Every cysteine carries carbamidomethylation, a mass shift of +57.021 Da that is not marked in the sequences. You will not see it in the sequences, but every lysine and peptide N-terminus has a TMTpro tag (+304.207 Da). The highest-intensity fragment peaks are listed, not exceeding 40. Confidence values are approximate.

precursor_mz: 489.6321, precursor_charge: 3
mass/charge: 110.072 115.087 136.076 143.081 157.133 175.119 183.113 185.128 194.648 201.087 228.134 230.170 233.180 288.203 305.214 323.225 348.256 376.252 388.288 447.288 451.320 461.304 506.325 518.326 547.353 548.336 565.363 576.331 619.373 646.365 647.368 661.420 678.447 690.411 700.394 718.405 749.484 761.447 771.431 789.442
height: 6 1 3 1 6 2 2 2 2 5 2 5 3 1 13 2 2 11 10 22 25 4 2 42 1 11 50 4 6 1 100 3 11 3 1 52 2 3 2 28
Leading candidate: AAAEAALNK - 99%
Elemental formula: C52[13C]14H113N13[15N]4O19
Share of listed intensity explained: 90%
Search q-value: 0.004
Residues whose order the peaks leave open: none
Assigned peaks:
451.320	y1
565.363	y2
678.447	y3
749.484	y4
376.252	b1
447.288	b2
518.326	b3
647.368	b4
718.405	b5
789.442	b6
547.353	y2-H2O
548.336	y2-NH3
661.420	y3-NH3
700.394	b5-H2O
771.431	b6-H2O
348.256	a1
619.373	a4
690.411	a5
761.447	a6
115.087	internal AA-CO
143.081	internal AA
157.133	internal AL-CO
185.128	internal AL
201.087	internal AE
228.134	internal LN
305.214	tag ion

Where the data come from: Organism(s): Python bivittatus. Sample conditions: material: heart ventricle tissue; mixed: pooled feeding timepoints (TMT multiplex). Proteins were cut into peptides with trypsin. The instrument in this experiment was Q Exactive HF-X. Processing: isotope clusters collapsed and converted to charge 1; other peaks left as measured.